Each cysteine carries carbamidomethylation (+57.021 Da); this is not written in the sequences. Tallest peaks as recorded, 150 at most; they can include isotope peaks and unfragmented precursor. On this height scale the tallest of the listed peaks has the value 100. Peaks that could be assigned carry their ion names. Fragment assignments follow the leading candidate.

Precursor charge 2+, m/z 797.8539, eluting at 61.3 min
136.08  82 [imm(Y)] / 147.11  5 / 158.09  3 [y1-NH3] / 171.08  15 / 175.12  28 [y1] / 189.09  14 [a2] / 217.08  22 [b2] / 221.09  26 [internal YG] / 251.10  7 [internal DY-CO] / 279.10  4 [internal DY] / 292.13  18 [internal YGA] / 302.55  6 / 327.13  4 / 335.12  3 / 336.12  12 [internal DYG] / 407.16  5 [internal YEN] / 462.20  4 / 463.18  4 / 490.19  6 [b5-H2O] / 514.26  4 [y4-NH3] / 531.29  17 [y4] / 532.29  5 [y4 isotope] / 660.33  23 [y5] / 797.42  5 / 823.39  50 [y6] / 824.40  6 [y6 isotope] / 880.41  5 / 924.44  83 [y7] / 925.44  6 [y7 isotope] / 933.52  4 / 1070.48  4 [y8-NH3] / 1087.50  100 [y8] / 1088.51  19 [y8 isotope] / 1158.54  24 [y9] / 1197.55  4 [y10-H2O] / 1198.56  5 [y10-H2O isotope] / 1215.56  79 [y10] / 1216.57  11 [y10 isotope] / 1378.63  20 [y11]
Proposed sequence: TDYGAYTYENLER
Reliability: 99%
Close rivals: none
Chemical formula: C70H99N17O26; Monoisotopic mass: 1593.6947 Da; Share of listed intensity explained: 93%; Bonds covered: 9 of 12; Observed mass: 1593.693 Da

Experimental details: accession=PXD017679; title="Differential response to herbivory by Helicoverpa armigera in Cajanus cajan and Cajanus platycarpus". The analysed material came from Cajanus cajan. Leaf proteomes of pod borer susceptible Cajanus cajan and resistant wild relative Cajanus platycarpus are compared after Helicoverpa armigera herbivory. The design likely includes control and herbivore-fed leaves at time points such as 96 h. Sample conditions: material: leaf. The digesting enzyme was trypsin. The spectra were recorded on Q Exactive HF.